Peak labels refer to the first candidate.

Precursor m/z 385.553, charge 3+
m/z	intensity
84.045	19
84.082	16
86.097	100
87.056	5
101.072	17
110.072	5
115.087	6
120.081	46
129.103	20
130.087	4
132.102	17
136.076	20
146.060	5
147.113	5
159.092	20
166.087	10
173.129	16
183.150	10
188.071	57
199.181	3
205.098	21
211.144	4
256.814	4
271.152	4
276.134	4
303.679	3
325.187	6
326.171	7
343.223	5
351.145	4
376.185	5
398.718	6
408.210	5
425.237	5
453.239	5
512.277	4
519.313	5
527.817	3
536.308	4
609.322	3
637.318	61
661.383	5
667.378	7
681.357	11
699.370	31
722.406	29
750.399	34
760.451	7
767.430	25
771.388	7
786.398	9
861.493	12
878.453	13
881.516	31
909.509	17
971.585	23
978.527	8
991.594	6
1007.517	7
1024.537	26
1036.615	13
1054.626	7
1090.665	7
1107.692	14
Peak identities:
  86.097 L/I immonium
  881.516 a7
  699.370 b5
  136.076 Y immonium
  909.509 b7
  132.102 y1
  84.082 K-NH3 immonium
  681.357 b5-H2O
  325.187 internal PLN
  398.718 b6^2
  110.072 H immonium
  408.210 b3
  87.056 a1
  512.277 b8^2
  536.308 b4
  271.152 b2
Interpretation: NRHKYPLNL, probability 99%
Modifications: none
Elemental formula: C52H83N17O13
Theoretical neutral mass: 1153.6356 Da
Bonds covered: 7 of 8
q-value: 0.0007
Organism: Homo sapiens
Order not fixed by the main ion series: N1-R2

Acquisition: The sample analysed here came from Homo sapiens. Survey of the MHC class I immunopeptidome of primary high-grade serous ovarian cancer tumors to find tumor-specific antigens, including those from non-exonic and aberrantly expressed sequences. Each tumor was analysed separately, with some tumors injected twice; there are no treatment or control groups. The sample: material: ovarian tumor tissue; clinical group: high-grade serous ovarian carcinoma; extract: MHC class I immunoprecipitated peptides (W6/32). Data were acquired on peptides that had not been treated with a protease. Acquisition instrument: Q Exactive HF.